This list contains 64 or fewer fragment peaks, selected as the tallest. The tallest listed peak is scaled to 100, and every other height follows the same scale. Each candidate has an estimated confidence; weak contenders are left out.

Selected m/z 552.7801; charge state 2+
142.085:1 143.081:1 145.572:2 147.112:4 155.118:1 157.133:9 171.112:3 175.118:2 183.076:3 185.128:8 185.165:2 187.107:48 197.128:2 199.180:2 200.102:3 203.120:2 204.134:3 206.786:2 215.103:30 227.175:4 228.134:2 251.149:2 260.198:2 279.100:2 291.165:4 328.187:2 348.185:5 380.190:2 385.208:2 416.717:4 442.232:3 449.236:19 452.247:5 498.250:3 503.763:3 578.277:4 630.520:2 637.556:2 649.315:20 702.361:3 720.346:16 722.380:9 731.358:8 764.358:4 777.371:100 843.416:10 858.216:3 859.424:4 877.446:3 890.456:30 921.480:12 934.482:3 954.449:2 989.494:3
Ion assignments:
| m/z | ion |
|---|---|
| 777.371 | y9 |
| 187.107 | a2 |
| 890.456 | y10 |
| 215.103 | b2 |
| 649.315 | y7 |
| 449.236 | y5 |
| 720.346 | y8 |
| 348.185 | y4 |
| 578.277 | y6 |
| 147.112 | y1 |
| 291.165 | y3 |
| 200.102 | int. GAA |
| 171.112 | int. IG |
| 204.134 | y2 |
| 385.208 | b4 |
| 328.187 | b3 |
| 143.081 | int. AA |
Proposed sequence: DVIGAAETGSGK
Probability: 0.99
PTMs: none; Calculated mass: 1103.5459 Da; Error: -0.2 ppm; Intensity explained: 68%; Cleavages seen: 10 of 11; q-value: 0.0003; Observed mass: 1103.546 Da; Order not fixed by the main ion series: D1-V2

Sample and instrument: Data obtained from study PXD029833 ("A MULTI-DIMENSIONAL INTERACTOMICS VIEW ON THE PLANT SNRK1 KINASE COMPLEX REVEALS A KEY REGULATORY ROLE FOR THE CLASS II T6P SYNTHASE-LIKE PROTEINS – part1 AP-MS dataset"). This one is from Arabidopsis thaliana. The digest was prepared with trypsin.